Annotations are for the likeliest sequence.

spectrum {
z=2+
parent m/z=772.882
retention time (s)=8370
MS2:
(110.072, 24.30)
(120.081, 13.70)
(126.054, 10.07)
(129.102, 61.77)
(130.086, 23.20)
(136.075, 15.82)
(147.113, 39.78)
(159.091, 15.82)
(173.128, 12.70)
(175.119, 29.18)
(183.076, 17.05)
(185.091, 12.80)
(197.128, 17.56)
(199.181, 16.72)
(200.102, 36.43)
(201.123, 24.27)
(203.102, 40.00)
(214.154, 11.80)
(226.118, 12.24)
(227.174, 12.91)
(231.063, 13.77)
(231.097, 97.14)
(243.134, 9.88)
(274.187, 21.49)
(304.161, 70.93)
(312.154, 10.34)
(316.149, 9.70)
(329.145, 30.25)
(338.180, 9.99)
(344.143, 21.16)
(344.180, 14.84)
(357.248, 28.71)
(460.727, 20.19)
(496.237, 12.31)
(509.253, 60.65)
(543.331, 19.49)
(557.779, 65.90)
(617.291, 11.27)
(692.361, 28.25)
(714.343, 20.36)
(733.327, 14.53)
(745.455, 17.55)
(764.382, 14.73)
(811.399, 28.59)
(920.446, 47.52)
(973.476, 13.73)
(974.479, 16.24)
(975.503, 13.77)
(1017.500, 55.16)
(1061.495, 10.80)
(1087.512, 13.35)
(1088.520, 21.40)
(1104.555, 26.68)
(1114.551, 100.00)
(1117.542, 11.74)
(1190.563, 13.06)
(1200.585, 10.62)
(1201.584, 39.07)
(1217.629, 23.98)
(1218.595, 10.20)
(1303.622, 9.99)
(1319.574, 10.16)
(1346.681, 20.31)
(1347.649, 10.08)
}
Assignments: 136.075 immonium Y; 173.128 int(LS-CO); 175.119 y1; 185.091 int(SP); 201.123 int(LS); 203.102 a2; 226.118 int(PQ); 231.097 b2; 243.134 int(EL); 304.161 y2; 344.180 b3; 460.727 y7 2+; 509.253 y8 2+; 557.779 y9 2+; 617.291 int(PQYID); 714.343 int(PPQYID); 920.446 y7; 1017.500 y8; 1114.551 y9; 1201.584 y10
Best hit: TELSPPPQYIDER
Est. probability: 99%
PTMs: none; Cleavages seen: 7 of 12; Taxon: Danio rerio; Precursor neutral mass: 1543.749 Da; Order not fixed by the main ion series: T1-E2, P7-D11

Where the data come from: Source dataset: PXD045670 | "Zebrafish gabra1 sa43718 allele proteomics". Taxon: Danio rerio. TCA precipitation, PreOmics iST tryptic digestion, C18 nanoLC (180 min gradient), Q Exactive Plus DDA top10 positive mode, label-free spectral counts. Digestion enzyme: trypsin.